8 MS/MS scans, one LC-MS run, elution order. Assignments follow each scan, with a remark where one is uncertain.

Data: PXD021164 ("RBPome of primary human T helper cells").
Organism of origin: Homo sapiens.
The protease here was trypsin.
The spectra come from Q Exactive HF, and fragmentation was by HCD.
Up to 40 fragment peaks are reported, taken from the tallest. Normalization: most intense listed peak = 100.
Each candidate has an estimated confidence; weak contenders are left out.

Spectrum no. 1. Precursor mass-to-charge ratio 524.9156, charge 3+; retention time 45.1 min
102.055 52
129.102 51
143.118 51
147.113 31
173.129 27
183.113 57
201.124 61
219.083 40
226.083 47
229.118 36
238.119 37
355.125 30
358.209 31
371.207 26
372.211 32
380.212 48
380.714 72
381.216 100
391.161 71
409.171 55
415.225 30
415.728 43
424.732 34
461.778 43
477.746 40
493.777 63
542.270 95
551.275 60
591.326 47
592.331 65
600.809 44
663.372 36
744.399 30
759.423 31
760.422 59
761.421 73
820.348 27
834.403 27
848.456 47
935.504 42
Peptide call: no confident match
Observed mass: 1571.725 Da

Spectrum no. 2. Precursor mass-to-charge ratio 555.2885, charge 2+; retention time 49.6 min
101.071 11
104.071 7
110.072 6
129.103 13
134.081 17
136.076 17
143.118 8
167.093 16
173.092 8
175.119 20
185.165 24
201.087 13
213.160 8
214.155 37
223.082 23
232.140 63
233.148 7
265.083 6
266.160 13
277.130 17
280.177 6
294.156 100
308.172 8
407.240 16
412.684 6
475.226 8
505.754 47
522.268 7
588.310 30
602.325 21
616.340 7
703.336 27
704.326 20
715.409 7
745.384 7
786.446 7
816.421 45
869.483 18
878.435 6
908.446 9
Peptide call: VH(cam)IDIGADGR
Probability: 75%
Runners-up: something unlisted (25%)
Observed mass: 1108.562 Da
Ion assignments:
110.072 → imm(H)
175.119 → y1
232.140 → y2
266.160 → a2
280.177 → internal H(cam)I-CO
294.156 → b2
308.172 → internal H(cam)I
407.240 → b3
475.226 → y5
505.754 → y9++
522.268 → b4
588.310 → y6
703.336 → y7
816.421 → y8
878.435 → b8

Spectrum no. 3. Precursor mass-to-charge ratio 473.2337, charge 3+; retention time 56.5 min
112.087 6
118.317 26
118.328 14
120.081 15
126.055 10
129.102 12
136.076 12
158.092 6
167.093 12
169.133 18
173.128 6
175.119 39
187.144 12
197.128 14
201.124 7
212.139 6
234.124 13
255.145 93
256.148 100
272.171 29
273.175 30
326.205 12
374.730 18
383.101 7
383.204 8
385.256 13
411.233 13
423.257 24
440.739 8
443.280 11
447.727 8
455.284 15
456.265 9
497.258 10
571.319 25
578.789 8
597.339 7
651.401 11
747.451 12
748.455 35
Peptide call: NFYVEH(cam)PEVAR
Probability: 70%
Runners-up: something unlisted (30%)
Observed mass: 1416.679 Da
Ion assignments:
112.087 → imm(R-NH3)
120.081 → imm(F)
136.076 → imm(Y)
158.092 → y1-NH3
175.119 → y1
234.124 → a2
383.204 → y6++
447.727 → y7++
497.258 → y8++
571.319 → y5
578.789 → y9++

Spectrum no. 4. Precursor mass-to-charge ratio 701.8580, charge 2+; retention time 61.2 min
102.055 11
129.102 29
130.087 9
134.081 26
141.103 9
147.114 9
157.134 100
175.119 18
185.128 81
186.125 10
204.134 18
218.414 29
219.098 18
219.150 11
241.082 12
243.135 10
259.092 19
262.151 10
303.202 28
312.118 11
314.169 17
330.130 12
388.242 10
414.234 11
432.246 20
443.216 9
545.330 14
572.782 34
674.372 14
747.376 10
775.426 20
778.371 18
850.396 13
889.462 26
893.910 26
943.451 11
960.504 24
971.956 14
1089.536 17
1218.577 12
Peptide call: ALEEANTELE(cam)VK
Probability: 40%
Runners-up: something unlisted (60%)
Observed mass: 1401.701 Da
Ion assignments:
102.055 → imm(E)
129.102 → y1-H2O
130.087 → y1-NH3
147.114 → y1
157.134 → a2
185.128 → b2
241.082 → internal EE-H2O
243.135 → internal LE
259.092 → internal EE
312.118 → internal EEA-H2O
314.169 → b3
330.130 → internal EEA
414.234 → y3-H2O
432.246 → y3
443.216 → b4
545.330 → y4
674.372 → y5
775.426 → y6
889.462 → y7
960.504 → y8
1089.536 → y9
1218.577 → y10

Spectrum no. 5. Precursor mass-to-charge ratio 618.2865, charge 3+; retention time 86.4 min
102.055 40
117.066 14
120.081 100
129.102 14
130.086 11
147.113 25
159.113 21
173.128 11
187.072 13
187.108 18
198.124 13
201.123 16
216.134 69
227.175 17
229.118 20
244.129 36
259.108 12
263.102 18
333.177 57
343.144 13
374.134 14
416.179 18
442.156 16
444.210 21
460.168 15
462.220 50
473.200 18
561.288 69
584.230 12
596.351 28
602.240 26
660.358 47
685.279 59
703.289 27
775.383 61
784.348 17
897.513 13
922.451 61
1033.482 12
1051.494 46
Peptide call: SVGD(cam)GETVEFDVVEGEK
Probability: 30%
Runners-up: (cam)-SVGDGETVEFDVVEGEK (30%); SVGDGE(cam)TVEFDVVEGEK (5%); something unlisted (35%)
Observed mass: 1851.838 Da
Ion assignments (top candidate):
102.055 → imm(E)
120.081 → imm(F)
129.102 → y1-H2O
130.086 → y1-NH3
147.113 → y1
159.113 → a2
173.128 → internal TV-CO
187.072 → internal GE
187.108 → b2
201.123 → internal TV
216.134 → a3
229.118 → internal VE
244.129 → b3
263.102 → internal FD
333.177 → y3
416.179 → b4
444.210 → y4-H2O
460.168 → internal D(cam)GET
462.220 → y4
473.200 → b5
561.288 → y5
584.230 → b6-H2O
602.240 → b6
660.358 → y6
685.279 → b7-H2O
703.289 → b7
775.383 → y7
784.348 → b8-H2O
922.451 → y8
1033.482 → y9-H2O
1051.494 → y9

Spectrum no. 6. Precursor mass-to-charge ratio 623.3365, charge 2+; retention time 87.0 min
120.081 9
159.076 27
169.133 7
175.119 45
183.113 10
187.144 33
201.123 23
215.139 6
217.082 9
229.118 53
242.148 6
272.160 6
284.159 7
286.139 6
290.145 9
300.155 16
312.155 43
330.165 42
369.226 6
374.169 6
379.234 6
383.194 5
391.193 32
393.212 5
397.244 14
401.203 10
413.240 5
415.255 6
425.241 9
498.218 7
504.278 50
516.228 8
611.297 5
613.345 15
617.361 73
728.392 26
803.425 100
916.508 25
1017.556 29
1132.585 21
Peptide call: IDTIE(cam)IITDR
Probability: 90%
Molecular formula: C53H92N14O20
Cleavages seen: 9 of 9
Protein's organism: Homo sapiens
Observed mass: 1244.658 Da
Residues the ladder does not order: none
Ion assignments:
175.119 → y1
187.144 → internal TI-CO
201.123 → a2
215.139 → internal TI
217.082 → internal DT
229.118 → b2
272.160 → internal IE(cam)-CO
290.145 → y2
300.155 → internal IE(cam)
312.155 → b3-H2O
330.165 → b3
374.169 → y3-NH3
383.194 → internal TIE(cam)-H2O
391.193 → y3
393.212 → y6-H2O++
401.203 → internal TIE(cam)
413.240 → internal IE(cam)I
425.241 → b4-H2O
504.278 → y4
516.228 → internal DTIE(cam)
611.297 → b5-H2O
617.361 → y5
803.425 → y6
916.508 → y7
1017.556 → y8
1132.585 → y9

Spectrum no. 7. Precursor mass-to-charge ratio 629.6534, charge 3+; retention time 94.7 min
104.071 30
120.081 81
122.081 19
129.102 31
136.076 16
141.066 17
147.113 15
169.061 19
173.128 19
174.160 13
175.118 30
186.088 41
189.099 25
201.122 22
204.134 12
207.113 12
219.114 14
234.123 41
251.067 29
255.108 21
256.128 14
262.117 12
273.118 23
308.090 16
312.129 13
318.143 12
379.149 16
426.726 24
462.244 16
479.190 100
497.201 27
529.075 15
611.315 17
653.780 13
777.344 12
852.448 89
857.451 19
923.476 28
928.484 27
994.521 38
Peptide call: ANSFTVSSVAAPSWLH(cam)R
Probability: 35%
Runners-up: something unlisted (65%)
Observed mass: 1885.938 Da
Ion assignments:
120.081 → imm(F)
169.061 → b2-NH3
173.128 → internal TV-CO
175.118 → y1
186.088 → b2
201.122 → internal TV
255.108 → b3-H2O
256.128 → internal APS
273.118 → b3
426.726 → y6++
462.244 → y7++
777.344 → b8-NH3
852.448 → y6
923.476 → y7
994.521 → y8

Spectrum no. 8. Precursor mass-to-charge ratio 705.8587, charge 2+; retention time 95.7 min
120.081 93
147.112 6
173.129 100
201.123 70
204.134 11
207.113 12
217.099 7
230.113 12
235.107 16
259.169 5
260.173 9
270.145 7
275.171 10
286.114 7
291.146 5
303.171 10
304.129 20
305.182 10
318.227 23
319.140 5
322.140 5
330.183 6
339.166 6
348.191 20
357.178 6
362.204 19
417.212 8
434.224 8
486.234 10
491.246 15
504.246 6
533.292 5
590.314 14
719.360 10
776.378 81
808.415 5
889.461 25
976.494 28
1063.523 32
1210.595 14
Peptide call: SLFSSIGEVE(cam)SAK
Probability: 25%
Runners-up: SLFSSIGEVESAK(cam) (20%); SLFSSIGE(cam)VESAK (10%); something unlisted (45%)
Observed mass: 1409.703 Da
Ion assignments (top candidate):
120.081 → imm(F)
147.112 → y1
173.129 → a2
201.123 → b2
207.113 → internal FS-CO
217.099 → internal FS-H2O
235.107 → internal FS
304.129 → internal FSS-H2O
305.182 → y3
322.140 → internal FSS
330.183 → b3-H2O
348.191 → b3
417.212 → b4-H2O
491.246 → y4
504.246 → b5-H2O
590.314 → y5
719.360 → y6
776.378 → y7
889.461 → y8
976.494 → y9
1063.523 → y10
1210.595 → y11